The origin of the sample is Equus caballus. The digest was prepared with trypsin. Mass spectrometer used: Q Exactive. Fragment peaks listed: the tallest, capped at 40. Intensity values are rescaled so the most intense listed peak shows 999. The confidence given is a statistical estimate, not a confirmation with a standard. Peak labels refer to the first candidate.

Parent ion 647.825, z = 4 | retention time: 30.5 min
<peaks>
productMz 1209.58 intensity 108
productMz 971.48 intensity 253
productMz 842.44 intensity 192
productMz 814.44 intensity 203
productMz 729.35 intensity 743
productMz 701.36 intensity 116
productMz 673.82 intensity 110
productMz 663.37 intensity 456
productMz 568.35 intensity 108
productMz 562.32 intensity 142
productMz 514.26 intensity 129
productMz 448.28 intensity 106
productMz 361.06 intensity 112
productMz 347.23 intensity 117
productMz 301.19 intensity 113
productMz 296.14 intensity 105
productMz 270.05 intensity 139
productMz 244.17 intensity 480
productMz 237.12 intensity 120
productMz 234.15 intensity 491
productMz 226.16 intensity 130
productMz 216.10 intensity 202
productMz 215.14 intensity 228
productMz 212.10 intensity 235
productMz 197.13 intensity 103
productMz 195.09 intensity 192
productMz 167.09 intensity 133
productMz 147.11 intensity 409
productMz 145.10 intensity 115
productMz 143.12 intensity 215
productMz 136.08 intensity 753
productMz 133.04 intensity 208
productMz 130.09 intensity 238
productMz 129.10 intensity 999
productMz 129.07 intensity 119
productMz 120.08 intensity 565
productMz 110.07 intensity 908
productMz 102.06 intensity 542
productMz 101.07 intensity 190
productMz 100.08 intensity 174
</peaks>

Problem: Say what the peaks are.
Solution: 147.11 [y1], 234.15 [y2], 347.23 [y3], 448.28 [y4], 562.32 [y5], 663.37 [y6], 1209.58 [y11], 673.82 [y12²⁺], 514.26 [b4], 729.35 [b7], 842.44 [b8], 971.48 [b9], 129.10 [y1-H2O], 130.09 [y1-NH3], 701.36 [a7], 814.44 [a8], 167.09 [internal GH-CO], 195.09 [internal GH], 197.13 [internal LT-H2O], 215.14 [internal LT], 216.10 [internal TN], 296.14 [internal TGH], 102.06 [imm(E)], 110.07 [imm(H)], 133.04 [imm(C(cam))]

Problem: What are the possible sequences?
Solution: VREEGTGLELTGHGSC(+57.02)EITNTLSK (prob. 99%)

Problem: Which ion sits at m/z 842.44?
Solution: Ion b8 is the peak at m/z 842.44: the first 8 residues (VREEGTGL), charge 1+.